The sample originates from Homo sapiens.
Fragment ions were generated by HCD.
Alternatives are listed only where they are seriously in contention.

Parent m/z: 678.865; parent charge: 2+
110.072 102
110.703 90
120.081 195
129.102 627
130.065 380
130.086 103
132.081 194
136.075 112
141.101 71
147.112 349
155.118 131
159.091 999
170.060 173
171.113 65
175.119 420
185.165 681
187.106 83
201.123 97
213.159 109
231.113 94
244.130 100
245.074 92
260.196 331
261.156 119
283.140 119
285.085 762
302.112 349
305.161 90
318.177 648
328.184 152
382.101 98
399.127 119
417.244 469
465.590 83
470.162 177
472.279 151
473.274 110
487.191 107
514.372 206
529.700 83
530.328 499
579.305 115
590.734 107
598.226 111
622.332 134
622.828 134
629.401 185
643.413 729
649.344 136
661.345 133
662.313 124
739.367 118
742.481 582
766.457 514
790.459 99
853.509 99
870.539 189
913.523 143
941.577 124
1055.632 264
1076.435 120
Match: WDNAQVILVGNK, probability 0.50; or WDNAQVLLVGNK, probability 0.50
Precursor neutral mass: 1355.715 Da
What each peak is, assuming the first:
129.102 → y1-H2O
130.086 → y1-NH3
147.112 → y1
159.091 → imm. W
185.165 → VI-CO internal
213.159 → VI internal
244.130 → y2-NH3
261.156 → y2
302.112 → b2
318.177 → y3
399.127 → b3-NH3
417.244 → y4
470.162 → b4-NH3
487.191 → b4
530.328 → y5
598.226 → b5-NH3
643.413 → y6
742.481 → y7
853.509 → y8-NH3
870.539 → y8
941.577 → y9